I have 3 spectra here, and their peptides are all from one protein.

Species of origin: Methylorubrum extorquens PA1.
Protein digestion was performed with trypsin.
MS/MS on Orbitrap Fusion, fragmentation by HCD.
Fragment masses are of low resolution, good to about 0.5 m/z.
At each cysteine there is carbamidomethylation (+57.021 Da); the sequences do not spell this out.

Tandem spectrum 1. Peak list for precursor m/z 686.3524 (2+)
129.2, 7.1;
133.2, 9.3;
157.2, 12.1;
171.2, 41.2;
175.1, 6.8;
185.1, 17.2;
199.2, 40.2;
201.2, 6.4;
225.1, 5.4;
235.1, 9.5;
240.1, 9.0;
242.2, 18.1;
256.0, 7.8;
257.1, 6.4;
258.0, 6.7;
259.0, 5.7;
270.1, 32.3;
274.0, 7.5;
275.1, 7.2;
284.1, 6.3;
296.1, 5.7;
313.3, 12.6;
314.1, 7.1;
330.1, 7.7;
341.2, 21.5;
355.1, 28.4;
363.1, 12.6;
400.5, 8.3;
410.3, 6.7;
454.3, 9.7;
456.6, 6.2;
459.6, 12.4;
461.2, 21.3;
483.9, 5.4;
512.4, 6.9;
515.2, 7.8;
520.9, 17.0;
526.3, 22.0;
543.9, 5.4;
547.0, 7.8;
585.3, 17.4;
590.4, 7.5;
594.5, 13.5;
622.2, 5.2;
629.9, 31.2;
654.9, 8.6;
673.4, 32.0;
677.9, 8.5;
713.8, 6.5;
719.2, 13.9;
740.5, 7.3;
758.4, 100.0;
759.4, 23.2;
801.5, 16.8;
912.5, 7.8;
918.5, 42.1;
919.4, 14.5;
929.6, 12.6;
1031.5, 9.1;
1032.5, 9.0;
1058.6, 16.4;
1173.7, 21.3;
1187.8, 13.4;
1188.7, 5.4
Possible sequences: {"VVAALCPAEGEQK": "99%"}
What each peak is: 461.2 -> y4, 590.4 -> y5, 758.4 -> y7, 918.5 -> y8, 459.6 -> y8++, 1031.5 -> y9, 1173.7 -> y11, 199.2 -> b2, 270.1 -> b3, 341.2 -> b4, 454.3 -> b5, 129.2 -> y1-H2O, 740.5 -> y7-H2O, 171.2 -> a2, 242.2 -> a3, 313.3 -> a4, 759.4 -> y7 isotope, 919.4 -> y8 isotope

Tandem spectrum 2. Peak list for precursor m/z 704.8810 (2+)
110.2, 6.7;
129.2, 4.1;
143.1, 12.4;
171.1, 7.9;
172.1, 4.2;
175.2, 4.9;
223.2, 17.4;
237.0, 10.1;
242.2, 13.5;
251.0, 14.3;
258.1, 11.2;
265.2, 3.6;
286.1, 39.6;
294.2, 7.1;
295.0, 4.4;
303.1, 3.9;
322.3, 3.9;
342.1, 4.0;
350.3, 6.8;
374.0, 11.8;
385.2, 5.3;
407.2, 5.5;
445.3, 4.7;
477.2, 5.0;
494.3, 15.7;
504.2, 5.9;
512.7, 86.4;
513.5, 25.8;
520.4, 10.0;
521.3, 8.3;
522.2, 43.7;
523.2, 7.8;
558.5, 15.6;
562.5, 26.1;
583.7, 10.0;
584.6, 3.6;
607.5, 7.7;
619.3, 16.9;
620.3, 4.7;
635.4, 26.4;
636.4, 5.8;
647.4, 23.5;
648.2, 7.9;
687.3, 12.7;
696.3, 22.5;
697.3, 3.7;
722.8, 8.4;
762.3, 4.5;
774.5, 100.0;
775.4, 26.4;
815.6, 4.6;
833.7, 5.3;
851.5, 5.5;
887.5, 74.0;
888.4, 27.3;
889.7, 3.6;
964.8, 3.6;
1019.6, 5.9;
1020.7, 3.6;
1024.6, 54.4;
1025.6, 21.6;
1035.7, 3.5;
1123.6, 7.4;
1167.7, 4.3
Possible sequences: {"DGLVHISELAAQR": "99%"}
What each peak is: 175.2 -> y1, 303.1 -> y2, 445.3 -> y4, 558.5 -> y5, 687.3 -> y6, 774.5 -> y7, 887.5 -> y8, 1024.6 -> y9, 512.7 -> y9++, 1123.6 -> y10, 562.5 -> y10++, 647.4 -> y12++, 286.1 -> b3, 385.2 -> b4, 522.2 -> b5, 635.4 -> b6, 851.5 -> b8, 1035.7 -> b10, 504.2 -> b5-H2O, 258.1 -> a3, 494.3 -> a5, 110.2 -> H immonium, 523.2 -> b5 isotope, 636.4 -> b6 isotope, 775.4 -> y7 isotope, 888.4 -> y8 isotope, 1025.6 -> y9 isotope

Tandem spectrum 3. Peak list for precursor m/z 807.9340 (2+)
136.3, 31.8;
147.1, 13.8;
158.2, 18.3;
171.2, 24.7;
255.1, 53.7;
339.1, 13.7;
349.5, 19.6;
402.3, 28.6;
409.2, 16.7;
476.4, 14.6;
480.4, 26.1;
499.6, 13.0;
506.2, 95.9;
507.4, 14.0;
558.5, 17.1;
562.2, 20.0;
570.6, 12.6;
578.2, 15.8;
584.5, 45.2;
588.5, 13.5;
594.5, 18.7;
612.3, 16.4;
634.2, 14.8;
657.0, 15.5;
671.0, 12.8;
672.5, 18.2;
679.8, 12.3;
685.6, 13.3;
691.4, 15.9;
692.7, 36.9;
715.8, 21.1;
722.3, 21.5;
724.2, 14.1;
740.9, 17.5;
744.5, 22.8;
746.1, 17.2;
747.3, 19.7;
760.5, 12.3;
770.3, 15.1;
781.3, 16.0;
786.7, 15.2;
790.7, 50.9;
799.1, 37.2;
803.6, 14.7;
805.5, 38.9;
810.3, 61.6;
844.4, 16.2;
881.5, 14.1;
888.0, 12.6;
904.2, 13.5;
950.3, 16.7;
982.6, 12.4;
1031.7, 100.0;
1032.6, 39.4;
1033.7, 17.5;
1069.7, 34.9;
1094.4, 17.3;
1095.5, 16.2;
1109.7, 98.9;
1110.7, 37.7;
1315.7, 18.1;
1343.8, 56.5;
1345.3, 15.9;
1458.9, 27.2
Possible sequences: {"ALTAARPELGEYAPR": "99%"}
What each peak is: 506.2 -> y4, 692.7 -> y6, 805.5 -> y7, 1031.7 -> y9, 594.5 -> y10++, 584.5 -> b6, 810.3 -> b8, 1109.7 -> b11, 1343.8 -> b13, 672.5 -> b13++, 158.2 -> y1-NH3, 339.1 -> b4-H2O, 799.1 -> parent-H2O++, 136.3 -> Y immonium, 507.4 -> y4 isotope, 1032.6 -> y9 isotope, 1110.7 -> b11 isotope

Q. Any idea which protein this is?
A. Polyribonucleotide nucleotidyltransferase (pnp, A9W8P8).

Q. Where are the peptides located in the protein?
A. VVAALCPAEGEQK (276-288), ALTAARPELGEYAPR (541-555), DGLVHISELAAQR (647-659).

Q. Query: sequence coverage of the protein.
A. 41 of 745 residues covered (6%).